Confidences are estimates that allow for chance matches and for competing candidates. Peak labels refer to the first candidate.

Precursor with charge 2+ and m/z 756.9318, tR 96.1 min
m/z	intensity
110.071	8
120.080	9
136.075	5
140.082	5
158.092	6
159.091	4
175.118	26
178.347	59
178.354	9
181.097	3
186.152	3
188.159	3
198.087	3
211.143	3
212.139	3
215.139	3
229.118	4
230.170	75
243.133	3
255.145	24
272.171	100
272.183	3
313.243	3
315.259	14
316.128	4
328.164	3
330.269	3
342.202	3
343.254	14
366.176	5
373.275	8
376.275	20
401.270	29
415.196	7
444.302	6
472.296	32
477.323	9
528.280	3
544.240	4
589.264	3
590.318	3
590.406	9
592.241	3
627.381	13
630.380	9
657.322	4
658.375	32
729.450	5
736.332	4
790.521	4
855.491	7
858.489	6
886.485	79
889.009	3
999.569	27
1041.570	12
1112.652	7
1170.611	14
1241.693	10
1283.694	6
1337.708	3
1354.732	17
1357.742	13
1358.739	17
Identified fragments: y1+ +R 175.118; y2+ +P 272.171; y5+ +IIE 627.381; y7+ +VE 855.491; y8+ +W 1041.570; y9+ +E 1170.611; b1+ +[TMT6plex]-L 343.254; b2+ +E 472.296; b3+ +W 658.375; b5+ +VE 886.485; b6+ +I 999.569; b7+ +I 1112.652; b8+ +E 1241.693; y1-NH3+ 158.092; y2-NH3+ 255.145; a1+ 315.259; a2+ 444.302; a3+ 630.380; a5+ 858.489; int(EI-CO) 215.139; int(VE) 229.118; int(EI) 243.133; int(EW) 316.128; int(VEI) 342.202; int(EWV) 415.196; int(WVEI) 528.280; int(EWVE) 544.240; Imm-W 159.091; intact tag 230.170
Ranked matches:
1) [TMT6plex]-LEWVEIIEPR (99%)
Monoisotopic mass: 1511.8551 Da; Precursor error: -4.0 ppm; Bonds covered: 8 of 9; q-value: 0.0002

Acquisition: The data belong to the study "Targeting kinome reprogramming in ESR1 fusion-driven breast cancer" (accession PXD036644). Species in the dataset: Homo sapiens and Mus musculus. Conditions of this sample: material: patient-derived xenograft tumor; clinical group: ER-positive breast cancer; fraction: 04. Digestion: trypsin. Peptides were fragmented with HCD and the spectra were recorded on LTQ Orbitrap.